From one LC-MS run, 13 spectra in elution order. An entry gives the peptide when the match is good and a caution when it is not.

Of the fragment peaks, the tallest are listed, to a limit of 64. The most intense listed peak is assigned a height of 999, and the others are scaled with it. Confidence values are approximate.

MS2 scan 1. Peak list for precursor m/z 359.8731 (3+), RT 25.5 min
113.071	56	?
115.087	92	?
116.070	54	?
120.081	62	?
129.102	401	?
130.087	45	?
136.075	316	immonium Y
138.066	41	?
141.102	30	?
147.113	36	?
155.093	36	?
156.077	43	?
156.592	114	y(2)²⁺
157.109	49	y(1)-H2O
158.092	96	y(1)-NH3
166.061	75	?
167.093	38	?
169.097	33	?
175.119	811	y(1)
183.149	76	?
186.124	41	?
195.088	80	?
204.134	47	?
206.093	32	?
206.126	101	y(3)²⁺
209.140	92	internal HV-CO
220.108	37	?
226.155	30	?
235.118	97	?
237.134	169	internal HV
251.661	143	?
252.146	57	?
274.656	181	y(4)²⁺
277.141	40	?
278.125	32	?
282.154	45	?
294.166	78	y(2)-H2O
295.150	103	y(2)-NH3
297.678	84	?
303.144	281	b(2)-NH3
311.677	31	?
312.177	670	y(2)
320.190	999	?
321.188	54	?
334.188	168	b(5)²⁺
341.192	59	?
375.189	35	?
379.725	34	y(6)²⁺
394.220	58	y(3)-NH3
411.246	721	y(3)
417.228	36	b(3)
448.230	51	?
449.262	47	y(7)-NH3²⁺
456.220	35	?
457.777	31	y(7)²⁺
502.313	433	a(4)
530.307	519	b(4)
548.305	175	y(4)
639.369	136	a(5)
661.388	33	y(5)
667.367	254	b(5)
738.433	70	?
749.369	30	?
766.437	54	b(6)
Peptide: YRPLHVHR
Est. probability: 99%
Cleavages seen: 7 of 7
Precursor neutral mass: 1076.597 Da

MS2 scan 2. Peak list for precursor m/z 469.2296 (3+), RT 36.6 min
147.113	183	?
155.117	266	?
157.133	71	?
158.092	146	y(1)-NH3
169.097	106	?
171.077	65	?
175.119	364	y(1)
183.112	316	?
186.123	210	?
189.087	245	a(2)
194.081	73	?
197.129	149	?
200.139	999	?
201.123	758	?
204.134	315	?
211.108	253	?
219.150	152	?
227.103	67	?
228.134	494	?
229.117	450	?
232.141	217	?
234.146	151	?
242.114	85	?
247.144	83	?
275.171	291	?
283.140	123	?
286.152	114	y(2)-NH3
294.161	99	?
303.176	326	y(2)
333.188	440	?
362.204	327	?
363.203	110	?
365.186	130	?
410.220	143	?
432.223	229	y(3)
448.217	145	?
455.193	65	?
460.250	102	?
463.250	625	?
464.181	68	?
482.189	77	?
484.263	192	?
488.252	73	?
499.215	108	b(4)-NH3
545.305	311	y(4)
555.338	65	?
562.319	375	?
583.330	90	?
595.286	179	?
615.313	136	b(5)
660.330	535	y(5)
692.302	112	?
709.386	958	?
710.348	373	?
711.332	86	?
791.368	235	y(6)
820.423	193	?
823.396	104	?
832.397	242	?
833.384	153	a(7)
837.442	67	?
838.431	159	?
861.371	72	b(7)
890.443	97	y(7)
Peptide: DTNK[+57.0215]VMDLEQR
Est. probability: 55%
Could also be: [+57.0215]-DTNKVMDLEQR, 15%
The peaks do not settle the modification site.
Precursor neutral mass: 1404.667 Da

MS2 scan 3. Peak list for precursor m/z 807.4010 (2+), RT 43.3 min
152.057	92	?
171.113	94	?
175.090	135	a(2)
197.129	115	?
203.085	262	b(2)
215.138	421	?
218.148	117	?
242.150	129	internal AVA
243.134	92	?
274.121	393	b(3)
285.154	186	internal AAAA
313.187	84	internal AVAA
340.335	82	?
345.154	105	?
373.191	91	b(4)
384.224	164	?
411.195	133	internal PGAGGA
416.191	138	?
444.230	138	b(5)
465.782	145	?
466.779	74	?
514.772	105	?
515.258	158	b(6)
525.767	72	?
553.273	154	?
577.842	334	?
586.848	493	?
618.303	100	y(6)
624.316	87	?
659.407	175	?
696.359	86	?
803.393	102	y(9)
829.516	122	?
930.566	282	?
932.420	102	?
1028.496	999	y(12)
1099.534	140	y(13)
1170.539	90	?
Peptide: AMAVAAAPGAGGAAAAEEK
Est. probability: 90%
Cleavages seen: 8 of 18
Precursor neutral mass: 1612.787 Da

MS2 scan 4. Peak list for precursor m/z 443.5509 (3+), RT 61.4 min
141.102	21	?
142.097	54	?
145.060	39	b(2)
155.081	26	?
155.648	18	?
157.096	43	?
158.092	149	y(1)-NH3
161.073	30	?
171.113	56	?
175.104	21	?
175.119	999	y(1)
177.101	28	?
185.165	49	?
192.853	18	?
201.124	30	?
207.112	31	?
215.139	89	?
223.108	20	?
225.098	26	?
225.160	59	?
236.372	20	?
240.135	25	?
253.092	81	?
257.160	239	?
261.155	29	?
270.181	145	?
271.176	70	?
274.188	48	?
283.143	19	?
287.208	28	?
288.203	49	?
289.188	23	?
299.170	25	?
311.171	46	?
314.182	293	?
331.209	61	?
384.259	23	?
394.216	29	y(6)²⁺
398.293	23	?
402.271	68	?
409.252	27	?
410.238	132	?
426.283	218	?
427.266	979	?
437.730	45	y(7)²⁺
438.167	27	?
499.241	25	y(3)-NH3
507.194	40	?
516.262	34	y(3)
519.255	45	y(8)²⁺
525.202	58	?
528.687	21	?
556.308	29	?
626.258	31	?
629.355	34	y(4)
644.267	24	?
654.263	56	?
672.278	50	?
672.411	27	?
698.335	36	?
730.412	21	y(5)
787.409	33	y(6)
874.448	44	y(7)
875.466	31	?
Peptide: SGFYSGTIFH[+57.0215]R
Est. probability: 75%
Precursor neutral mass: 1327.631 Da

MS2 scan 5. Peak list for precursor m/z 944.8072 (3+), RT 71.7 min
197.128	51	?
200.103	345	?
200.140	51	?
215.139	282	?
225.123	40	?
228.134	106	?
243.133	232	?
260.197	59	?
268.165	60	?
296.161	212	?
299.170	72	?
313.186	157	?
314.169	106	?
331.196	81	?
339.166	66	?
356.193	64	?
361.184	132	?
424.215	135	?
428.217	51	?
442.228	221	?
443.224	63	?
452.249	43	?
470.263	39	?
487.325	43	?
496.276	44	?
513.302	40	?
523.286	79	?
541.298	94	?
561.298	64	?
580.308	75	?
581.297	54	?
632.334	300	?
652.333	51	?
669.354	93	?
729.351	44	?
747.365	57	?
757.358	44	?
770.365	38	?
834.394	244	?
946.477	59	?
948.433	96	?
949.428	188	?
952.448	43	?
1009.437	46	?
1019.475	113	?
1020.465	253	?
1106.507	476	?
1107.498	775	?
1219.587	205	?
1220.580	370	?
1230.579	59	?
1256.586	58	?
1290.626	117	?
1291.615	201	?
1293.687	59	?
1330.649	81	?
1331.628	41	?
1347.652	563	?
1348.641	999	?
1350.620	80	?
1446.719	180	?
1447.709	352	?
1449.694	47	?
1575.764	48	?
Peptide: unidentified
Precursor neutral mass: 2831.400 Da

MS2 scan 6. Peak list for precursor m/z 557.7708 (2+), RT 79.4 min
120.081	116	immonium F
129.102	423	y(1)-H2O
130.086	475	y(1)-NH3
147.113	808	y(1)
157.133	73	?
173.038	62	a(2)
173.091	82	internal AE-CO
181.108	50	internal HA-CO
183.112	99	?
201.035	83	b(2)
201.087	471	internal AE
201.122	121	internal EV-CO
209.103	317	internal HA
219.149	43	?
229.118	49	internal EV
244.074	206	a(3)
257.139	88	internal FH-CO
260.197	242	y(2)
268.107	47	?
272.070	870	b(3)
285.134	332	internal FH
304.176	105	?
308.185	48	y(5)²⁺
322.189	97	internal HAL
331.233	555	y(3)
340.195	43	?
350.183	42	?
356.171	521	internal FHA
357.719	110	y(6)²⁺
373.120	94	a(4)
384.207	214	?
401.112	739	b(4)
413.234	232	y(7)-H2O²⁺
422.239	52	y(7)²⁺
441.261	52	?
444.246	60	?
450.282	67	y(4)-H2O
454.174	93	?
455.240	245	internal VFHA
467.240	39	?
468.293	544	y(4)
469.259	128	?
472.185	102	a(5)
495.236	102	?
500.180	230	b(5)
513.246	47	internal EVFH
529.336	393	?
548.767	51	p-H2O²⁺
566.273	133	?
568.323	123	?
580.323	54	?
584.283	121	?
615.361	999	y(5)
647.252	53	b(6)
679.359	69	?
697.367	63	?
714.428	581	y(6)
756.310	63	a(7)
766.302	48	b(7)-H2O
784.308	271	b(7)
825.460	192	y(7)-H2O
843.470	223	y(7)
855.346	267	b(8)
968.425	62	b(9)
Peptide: C[+39.9949]GAEVFHALK
Est. probability: 75%
Precursor neutral mass: 1113.527 Da

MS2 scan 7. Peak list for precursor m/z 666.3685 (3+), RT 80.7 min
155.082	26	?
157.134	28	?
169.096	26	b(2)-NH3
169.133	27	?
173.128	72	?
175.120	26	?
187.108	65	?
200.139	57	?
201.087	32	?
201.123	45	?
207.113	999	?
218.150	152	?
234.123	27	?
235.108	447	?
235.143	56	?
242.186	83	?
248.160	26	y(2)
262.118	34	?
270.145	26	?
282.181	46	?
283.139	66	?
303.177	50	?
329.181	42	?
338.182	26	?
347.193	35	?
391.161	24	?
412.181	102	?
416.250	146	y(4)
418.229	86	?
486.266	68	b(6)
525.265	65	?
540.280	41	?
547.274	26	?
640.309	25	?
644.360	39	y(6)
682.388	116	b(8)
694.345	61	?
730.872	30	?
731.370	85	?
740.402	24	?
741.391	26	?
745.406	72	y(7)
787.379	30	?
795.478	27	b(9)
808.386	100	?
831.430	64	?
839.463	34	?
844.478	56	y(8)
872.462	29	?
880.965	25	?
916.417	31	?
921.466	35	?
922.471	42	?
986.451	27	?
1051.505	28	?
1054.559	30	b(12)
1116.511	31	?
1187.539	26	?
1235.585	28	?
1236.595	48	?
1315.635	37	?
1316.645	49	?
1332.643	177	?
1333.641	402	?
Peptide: KGGTAAPVLSN[+0.9840]GVVTLDPATK
Est. probability: 85%
Cleavages seen: 9 of 20
Precursor neutral mass: 1996.084 Da

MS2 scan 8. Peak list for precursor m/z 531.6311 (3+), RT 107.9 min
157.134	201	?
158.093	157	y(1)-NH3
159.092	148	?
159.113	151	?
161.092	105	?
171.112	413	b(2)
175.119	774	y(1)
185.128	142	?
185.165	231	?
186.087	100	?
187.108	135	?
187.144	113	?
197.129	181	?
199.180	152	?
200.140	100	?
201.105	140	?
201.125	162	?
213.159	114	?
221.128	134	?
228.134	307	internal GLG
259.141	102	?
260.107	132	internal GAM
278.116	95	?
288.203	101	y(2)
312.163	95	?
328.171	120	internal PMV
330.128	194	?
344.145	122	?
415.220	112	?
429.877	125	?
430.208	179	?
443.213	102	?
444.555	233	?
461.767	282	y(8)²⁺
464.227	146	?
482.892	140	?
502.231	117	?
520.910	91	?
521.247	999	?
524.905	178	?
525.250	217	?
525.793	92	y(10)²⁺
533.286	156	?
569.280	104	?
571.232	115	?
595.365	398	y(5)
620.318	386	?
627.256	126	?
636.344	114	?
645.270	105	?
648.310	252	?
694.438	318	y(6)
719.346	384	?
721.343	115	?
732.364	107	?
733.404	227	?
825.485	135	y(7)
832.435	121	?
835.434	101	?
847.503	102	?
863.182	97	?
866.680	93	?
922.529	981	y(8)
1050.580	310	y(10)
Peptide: IGLGAMGAPMVGHLIR
Est. probability: 99%
Cleavages seen: 8 of 15
Precursor neutral mass: 1591.871 Da

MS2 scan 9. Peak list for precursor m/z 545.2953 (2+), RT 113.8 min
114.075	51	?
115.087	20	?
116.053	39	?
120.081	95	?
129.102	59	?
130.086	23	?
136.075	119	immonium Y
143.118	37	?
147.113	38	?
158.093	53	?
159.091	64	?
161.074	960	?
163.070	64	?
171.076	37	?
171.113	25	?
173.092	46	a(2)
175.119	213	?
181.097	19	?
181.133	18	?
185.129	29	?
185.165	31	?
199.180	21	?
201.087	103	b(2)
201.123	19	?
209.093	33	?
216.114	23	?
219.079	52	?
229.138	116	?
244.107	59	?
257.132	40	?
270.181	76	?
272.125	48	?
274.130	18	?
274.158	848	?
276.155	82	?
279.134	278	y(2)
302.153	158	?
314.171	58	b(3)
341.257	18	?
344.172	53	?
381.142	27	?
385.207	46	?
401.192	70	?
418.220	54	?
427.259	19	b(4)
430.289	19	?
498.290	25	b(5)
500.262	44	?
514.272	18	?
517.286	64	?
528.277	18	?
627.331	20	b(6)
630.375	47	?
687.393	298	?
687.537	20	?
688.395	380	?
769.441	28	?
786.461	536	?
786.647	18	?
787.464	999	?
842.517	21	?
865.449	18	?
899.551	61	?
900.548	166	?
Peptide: AEILAEALPY
Est. probability: 65%
Precursor neutral mass: 1088.576 Da

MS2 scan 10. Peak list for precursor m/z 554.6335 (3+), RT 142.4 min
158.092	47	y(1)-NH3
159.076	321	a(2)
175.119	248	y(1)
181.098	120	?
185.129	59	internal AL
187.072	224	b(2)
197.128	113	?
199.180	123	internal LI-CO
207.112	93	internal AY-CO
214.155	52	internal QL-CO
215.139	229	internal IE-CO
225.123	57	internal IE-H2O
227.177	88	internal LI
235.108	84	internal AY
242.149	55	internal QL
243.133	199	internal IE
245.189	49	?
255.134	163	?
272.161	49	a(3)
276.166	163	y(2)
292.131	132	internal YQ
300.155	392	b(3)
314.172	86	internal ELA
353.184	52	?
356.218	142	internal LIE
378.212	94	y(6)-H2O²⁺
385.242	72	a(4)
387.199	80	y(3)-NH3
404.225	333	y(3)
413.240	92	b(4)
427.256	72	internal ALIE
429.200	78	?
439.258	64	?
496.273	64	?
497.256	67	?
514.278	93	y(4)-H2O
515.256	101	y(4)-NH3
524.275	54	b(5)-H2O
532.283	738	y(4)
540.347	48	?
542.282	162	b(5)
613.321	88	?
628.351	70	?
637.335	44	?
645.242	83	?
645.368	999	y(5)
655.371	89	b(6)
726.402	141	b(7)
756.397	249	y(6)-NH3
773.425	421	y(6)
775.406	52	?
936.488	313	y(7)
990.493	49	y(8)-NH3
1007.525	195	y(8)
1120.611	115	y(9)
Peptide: N[+0.9840]ALIELAYQLQQTR
Est. probability: 98%
Cleavages seen: 12 of 13
Precursor neutral mass: 1660.879 Da

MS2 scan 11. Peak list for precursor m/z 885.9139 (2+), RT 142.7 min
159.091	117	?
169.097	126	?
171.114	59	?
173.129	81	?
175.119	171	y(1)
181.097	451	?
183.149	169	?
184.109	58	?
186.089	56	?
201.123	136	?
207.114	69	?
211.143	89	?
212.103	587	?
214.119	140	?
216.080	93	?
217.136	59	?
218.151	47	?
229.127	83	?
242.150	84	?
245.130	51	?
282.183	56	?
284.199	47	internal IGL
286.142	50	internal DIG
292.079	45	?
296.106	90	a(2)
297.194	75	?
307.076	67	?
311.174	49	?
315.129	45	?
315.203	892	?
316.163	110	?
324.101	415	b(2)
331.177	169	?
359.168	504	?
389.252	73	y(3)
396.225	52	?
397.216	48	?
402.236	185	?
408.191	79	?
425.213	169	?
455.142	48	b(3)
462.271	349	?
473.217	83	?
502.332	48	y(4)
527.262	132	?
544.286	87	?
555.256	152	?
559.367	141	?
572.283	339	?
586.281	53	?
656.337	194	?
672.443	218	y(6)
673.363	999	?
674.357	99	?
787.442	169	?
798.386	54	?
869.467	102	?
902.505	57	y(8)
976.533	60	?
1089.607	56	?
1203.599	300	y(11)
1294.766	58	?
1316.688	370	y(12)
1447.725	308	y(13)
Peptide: YC[+57.0215]MLN[-17.0265]GFDDIGLTLR
Est. probability: 70%
Precursor neutral mass: 1769.813 Da

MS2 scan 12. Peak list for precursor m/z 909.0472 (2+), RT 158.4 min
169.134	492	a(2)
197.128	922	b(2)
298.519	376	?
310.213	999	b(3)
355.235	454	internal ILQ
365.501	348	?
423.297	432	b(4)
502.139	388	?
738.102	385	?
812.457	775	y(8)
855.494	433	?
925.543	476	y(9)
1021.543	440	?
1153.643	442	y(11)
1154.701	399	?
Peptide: PVILQLLDLPQAQAAVK
Est. probability: 90%
Cleavages seen: 6 of 16
Precursor neutral mass: 1816.080 Da

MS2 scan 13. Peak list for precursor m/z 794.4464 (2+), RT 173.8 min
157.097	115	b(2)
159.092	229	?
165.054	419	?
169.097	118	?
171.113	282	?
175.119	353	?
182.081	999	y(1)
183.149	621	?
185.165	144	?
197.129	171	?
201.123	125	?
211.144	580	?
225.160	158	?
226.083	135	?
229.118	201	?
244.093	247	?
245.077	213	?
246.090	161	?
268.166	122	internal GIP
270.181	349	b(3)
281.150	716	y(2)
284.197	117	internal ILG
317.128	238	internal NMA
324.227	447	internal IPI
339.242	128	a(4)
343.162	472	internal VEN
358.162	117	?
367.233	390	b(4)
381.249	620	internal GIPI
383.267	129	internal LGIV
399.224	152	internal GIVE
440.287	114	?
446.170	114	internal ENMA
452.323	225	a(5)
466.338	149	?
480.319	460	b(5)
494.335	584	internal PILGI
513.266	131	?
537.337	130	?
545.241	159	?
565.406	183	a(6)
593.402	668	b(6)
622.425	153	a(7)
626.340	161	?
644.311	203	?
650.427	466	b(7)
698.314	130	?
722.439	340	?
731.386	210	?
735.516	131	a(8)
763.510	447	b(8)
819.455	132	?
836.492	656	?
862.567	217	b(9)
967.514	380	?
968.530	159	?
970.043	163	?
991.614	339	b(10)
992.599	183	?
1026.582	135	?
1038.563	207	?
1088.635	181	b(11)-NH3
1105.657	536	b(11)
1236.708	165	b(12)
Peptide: VGIPILGIVENMAVY
Est. probability: 99%
Cleavages seen: 13 of 14
Precursor neutral mass: 1586.878 Da

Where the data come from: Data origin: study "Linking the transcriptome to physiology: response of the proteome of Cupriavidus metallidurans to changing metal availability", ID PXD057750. The sample is from Cupriavidus metallidurans CH34. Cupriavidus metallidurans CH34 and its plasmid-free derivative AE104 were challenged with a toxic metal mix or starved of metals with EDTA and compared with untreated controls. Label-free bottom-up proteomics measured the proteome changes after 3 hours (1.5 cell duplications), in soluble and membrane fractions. Sample details: medium: Tris-buffered mineral salt medium with sodium gluconate. Cleavage enzyme: trypsin. Instrument used: Orbitrap Exploris 480. Fragmentation used: HCD.